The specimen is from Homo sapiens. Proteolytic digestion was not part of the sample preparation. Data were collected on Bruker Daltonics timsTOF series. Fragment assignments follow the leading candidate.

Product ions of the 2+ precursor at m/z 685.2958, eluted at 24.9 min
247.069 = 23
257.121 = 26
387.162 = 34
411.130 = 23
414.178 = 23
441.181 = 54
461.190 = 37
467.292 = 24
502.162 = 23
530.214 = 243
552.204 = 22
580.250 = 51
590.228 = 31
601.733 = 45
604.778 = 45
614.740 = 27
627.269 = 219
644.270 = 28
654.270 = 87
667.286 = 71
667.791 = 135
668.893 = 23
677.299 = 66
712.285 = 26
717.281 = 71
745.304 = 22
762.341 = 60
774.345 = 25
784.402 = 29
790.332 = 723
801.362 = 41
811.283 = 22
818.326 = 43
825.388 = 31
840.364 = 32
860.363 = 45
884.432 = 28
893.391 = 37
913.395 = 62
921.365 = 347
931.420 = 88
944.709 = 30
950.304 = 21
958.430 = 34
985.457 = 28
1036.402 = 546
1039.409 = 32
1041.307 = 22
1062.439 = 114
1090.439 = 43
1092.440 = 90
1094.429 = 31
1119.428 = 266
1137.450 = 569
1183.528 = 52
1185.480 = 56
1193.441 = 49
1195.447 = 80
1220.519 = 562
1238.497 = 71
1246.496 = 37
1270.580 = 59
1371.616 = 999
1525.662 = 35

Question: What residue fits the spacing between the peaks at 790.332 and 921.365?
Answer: The residue matching the gap of 131.033 is methionine (M), residue mass 131.040.

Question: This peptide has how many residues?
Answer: Number of residues: 11.

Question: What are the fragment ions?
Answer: 580.250 is y_5, 840.364 is y_7, 530.214 is b_4, 627.269 is b_5, 790.332 is b_6, 921.365 is b_7, 461.190 is b_7(2+), 1036.402 is b_8, 1137.450 is b_9, 1238.497 is b_10, 1195.447 is y_10-H2O, 387.162 is b_6-NH3(2+), 1119.428 is b_9-H2O, 762.341 is a_6, 247.069 is MD internal

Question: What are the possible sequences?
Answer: {"REEDPYMDTTL": "99%"}

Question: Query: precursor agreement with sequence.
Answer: Error -7.1 ppm vs. calculated m/z 685.3006.